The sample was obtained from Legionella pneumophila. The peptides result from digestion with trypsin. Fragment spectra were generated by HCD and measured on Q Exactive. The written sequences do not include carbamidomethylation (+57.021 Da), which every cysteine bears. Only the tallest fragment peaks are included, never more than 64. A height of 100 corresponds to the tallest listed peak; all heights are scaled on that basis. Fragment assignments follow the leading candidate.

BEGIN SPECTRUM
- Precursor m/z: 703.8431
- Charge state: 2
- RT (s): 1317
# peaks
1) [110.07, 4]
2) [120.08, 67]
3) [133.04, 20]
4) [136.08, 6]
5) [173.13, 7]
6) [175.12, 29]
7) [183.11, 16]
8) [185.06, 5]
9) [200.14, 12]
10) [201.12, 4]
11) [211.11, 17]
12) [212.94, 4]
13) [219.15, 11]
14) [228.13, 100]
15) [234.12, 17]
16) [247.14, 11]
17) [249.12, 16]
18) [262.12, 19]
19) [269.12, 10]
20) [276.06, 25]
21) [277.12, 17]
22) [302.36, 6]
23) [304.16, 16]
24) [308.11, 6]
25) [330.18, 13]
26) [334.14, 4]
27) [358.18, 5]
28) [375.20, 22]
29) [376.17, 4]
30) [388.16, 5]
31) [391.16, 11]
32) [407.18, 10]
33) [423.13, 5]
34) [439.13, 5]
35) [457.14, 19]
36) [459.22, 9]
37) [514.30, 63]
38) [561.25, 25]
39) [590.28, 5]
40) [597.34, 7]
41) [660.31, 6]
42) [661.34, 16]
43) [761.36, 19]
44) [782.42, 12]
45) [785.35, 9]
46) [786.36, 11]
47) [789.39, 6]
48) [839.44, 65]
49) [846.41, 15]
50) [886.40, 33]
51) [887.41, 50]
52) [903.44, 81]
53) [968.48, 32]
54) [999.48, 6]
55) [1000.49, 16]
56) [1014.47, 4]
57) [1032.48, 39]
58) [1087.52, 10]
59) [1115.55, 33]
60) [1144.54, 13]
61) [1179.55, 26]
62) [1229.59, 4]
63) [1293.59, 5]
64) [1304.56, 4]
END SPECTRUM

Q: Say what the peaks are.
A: 175.12 (y1 +R); 304.16 (y2 +Q[+0.9840]); 514.30 (y4 +PI); 661.34 (y5 +M[+15.9949]); 789.39 (y6 +Q); 846.41 (y7 +G); 903.44 (y8 +G); 1032.48 (y9 +E); 1179.55 (y10 +F); 590.28 (y10(2+)); 1293.59 (y11 +N); 228.13 (b2 +IN); 375.20 (b3 +F); 597.34 (y5-CH4SO); 782.42 (y7-CH4SO); 839.44 (y8-CH4SO); 886.40 (y8-NH3); 968.48 (y9-CH4SO); 1014.47 (y9-H2O); 1115.55 (y10-CH4SO); 1229.59 (y11-CH4SO); 211.11 (b2-NH3); 358.18 (b3-NH3); 200.14 (a2); 234.12 (NF-CO internal); 249.12 (FE-CO internal); 262.12 (NF internal); 277.12 (FE internal); 334.14 (FEG internal); 391.16 (NFE internal); 120.08 (immonium F)

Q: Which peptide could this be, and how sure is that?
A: INFEGGQM[+15.9949]PIQ[+0.9840]R (confident)

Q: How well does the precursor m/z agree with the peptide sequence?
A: Error in ppm: +4.0 (calculated m/z 703.8403).

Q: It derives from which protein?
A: Large ribosomal subunit protein uL15 (rplO, Q5ZYM4), residues 48 to 59.

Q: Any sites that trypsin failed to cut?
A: Zero missed sites.